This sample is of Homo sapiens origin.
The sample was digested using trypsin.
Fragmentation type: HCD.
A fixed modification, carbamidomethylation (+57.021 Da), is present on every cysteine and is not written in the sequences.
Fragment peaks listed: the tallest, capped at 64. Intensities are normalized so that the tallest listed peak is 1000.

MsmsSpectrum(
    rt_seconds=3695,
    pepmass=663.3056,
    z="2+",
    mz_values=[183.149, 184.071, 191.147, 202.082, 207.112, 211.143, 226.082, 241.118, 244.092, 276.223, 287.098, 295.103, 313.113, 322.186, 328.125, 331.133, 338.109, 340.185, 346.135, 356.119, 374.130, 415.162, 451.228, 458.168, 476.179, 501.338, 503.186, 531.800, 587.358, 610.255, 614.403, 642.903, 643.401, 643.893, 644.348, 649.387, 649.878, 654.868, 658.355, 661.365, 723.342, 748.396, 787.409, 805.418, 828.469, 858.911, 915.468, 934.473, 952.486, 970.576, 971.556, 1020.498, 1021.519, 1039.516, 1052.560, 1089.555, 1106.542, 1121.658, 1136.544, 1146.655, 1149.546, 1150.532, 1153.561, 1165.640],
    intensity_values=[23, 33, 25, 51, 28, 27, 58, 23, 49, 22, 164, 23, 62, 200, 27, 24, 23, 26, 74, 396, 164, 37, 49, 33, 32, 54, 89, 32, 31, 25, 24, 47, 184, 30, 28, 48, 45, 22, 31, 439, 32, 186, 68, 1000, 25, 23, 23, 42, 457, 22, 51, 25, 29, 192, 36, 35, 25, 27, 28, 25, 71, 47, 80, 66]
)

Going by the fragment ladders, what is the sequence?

Neutral precursor mass: 1324.597 Da, from m/z 663.3056 at charge 2+.

Beginning at water plus a proton (19.018), read the y ions from the C-terminus:
y2 322.186: +303.168 = a gap (could be F + R, in either order)
y3 451.228: +129.042 = E
y5 661.365: +210.137 = a gap (could be L/I + P, in either order)
y6 748.396: +87.031 = S
y7 805.418: +57.022 = G
y8 952.486: +147.068 = F
y9 1039.516: +87.030 = S
y10 1153.561: +114.045 = N
Delta (MH+ - last y): 172.04 = a gap (could be D + G, in either order)

Take a proton (1.007) as the start and read the b series from the N-terminus:
b ion 287.098: +286.091 = residues left unassigned
b ion 374.130: +87.032 = S

From these steps alone: <gap 172.04>NSFGS<gap 210.137>E<gap 303.168>.

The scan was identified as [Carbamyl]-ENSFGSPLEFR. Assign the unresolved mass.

172.04: [Carbamyl]-E, 172.048 by calculation
210.137: PL, 210.137 by calculation
303.168: FR, 303.170 by calculation
The whole peptide comes to 1324.605 Da, against 1324.597 measured.

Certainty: secure
Peak labels:
y7 805.418
y8 952.486
y5 661.365
b3-H2O 356.119
y2 322.186
y9 1039.516
y6 748.396
b2 287.098
b3 374.130
b4-H2O 503.186
y10 1153.561
a3 346.135
y7-H2O 787.409
int NS 202.082
y3 451.228
y8-H2O 934.473
int NS-H2O 184.071
int PL 211.143
int PLE 340.185
int PL-CO 183.149